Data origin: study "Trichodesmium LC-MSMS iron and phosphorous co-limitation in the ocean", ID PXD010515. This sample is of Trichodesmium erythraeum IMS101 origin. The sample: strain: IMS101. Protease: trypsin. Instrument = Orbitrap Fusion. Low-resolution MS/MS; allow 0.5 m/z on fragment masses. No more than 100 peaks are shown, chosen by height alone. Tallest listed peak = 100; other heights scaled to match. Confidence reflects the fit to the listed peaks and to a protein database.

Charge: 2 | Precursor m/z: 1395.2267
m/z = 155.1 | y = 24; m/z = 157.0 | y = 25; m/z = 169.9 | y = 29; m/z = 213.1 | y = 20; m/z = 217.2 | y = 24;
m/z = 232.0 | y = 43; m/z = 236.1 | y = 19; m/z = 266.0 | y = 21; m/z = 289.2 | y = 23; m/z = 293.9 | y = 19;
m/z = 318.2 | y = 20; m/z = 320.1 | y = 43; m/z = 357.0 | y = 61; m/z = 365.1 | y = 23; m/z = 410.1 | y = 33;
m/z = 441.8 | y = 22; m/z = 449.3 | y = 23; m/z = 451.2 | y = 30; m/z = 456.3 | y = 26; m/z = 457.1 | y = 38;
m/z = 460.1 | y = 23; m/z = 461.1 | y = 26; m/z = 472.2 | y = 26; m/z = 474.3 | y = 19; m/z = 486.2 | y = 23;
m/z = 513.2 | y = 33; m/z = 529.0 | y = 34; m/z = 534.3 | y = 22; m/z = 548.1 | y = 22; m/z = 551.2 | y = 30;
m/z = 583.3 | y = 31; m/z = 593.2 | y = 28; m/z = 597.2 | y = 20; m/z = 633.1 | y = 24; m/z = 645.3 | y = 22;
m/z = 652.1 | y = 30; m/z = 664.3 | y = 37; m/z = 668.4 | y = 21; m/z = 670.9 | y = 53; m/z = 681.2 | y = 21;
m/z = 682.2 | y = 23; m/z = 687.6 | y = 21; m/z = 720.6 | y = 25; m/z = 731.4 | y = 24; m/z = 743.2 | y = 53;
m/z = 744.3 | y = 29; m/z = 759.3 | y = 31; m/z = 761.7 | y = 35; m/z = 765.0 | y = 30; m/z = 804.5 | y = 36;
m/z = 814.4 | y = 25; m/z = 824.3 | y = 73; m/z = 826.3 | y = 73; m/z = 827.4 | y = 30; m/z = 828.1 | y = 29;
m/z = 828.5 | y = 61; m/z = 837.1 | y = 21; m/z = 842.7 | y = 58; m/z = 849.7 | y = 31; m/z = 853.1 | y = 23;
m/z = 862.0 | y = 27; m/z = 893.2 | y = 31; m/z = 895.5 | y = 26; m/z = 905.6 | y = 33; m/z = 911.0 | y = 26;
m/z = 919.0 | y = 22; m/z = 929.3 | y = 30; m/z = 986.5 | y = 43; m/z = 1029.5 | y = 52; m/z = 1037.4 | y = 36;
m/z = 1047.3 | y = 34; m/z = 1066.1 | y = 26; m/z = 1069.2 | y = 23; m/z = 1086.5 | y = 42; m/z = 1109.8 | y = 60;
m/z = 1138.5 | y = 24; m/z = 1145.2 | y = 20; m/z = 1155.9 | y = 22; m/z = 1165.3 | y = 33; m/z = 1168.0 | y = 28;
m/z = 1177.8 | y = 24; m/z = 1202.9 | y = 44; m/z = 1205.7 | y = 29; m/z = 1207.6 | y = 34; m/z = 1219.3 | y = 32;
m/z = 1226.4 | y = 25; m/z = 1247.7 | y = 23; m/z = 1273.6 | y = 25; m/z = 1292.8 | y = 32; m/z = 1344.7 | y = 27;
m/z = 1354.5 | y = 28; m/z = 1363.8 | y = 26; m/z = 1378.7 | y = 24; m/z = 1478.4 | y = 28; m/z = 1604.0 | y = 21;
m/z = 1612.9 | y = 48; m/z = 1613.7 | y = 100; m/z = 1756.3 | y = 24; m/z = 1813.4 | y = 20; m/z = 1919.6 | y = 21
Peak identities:
m/z 1202.9: y10
m/z 1612.9: y14
m/z 472.2: b4
m/z 814.4: b7
m/z 1177.8: b10
m/z 157.0: y1-18
m/z 456.3: y4-17
m/z 668.4: y6-17
m/z 682.2: b6-18
Candidate: QIETDINYLSPGQQLFEQLVNAIR
Probability correct: 60%
Measured neutral mass: 2788.439 Da